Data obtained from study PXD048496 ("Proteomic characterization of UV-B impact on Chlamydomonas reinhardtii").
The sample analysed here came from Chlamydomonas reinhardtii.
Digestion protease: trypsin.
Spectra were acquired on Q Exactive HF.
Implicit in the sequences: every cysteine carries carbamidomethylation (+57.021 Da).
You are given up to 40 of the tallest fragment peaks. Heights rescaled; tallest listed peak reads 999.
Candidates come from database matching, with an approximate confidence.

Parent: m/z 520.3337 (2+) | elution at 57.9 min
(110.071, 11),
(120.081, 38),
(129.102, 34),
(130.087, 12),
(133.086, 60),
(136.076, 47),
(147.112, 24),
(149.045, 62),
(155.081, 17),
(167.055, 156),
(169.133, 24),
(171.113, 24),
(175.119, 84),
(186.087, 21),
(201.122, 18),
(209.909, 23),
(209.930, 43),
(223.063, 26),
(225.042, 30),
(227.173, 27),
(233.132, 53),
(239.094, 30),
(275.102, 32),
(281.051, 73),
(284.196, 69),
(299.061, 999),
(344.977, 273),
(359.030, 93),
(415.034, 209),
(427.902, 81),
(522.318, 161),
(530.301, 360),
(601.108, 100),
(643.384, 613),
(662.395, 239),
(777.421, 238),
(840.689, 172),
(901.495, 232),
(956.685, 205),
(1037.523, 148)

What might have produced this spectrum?
LGLLLGGLQR, 95%

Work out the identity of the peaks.
171.113: b2, 175.119: y1, 284.196: b3, 530.301: y5, 643.384: y6

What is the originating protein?
Uncharacterized protein (CHLRE_03g197350v5, A0A2K3DYR4), residues 740 to 749.

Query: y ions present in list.
y1, y5 and y6.

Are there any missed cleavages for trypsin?
It has none.